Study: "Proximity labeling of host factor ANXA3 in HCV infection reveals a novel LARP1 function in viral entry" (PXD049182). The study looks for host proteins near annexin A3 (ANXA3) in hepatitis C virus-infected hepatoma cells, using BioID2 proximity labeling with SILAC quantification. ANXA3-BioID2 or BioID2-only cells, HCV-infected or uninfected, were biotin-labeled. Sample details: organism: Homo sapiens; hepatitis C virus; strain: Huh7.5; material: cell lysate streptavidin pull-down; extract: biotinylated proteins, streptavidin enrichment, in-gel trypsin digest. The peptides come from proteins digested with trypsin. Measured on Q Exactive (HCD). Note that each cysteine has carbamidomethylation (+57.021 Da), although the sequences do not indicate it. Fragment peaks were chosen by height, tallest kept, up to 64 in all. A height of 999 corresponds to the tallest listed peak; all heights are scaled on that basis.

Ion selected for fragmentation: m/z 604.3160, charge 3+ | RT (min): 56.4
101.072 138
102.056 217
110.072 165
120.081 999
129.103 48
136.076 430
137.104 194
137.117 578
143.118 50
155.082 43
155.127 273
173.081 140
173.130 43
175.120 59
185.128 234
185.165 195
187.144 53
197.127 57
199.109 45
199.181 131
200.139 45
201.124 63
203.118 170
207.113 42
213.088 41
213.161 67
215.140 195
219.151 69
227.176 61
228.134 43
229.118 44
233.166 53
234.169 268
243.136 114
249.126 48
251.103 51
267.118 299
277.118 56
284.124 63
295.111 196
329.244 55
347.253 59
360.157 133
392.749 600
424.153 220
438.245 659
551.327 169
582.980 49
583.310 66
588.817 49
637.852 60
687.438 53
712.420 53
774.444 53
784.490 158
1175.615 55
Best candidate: M[Oxidation]FEIVFEDPK[Label:13C(6)15N(2)]IPGEK[Label:13C(6)15N(2)], 99%
Modified residues: oxidation on M1, a heavy SILAC label on K10 and a heavy SILAC label on K15
Formula: C71[13C]12H127N13[15N]4O25S
Intensity explained: 68%
Bonds covered: 8 of 14
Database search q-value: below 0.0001
Source protein: Bifunctional glutamate/proline--tRNA ligase (EPRS1, P07814)
Observed mass: 1809.926 Da
Fragment annotation:
101.072 138 ?
102.056 217 Imm-E
110.072 165 ?
120.081 999 Imm-F
129.103 48 ?
136.076 430 ?
137.104 194 ?
137.117 578 y1-H2O
143.118 50 ?
155.082 43 internal-PG
155.127 273 y1
173.081 140 ?
173.130 43 ?
175.120 59 ?
185.128 234 ?
185.165 195 internal-IV-CO
187.144 53 ?
197.127 57 ?
199.109 45 ?
199.181 131 ?
200.139 45 ?
201.124 63 ?
203.118 170 ?
207.113 42 ?
213.088 41 internal-DP
213.161 67 internal-IV
215.140 195 internal-EI-CO
219.151 69 ?
227.176 61 ?
228.134 43 ?
229.118 44 ?
233.166 53 ?
234.169 268 internal-PK[Label:13C(6)15N(2)]
243.136 114 internal-EI
249.126 48 ?
251.103 51 ?
267.118 299 a2
277.118 56 internal-FE
284.124 63 internal-PGE
295.111 196 b2
329.244 55 ?
347.253 59 internal-PK[Label:13C(6)15N(2)]I
360.157 133 b3-CH4SO
392.749 600 y7^2+
424.153 220 b3
438.245 659 y4
551.327 169 y5
582.980 49 precursor-CH4SO^3+
583.310 66 precursor-CH4SO^3+ M+1
588.817 49 ?
637.852 60 y11^2+
687.438 53 y6
712.420 53 ?
774.444 53 ?
784.490 158 y7
1175.615 55 ?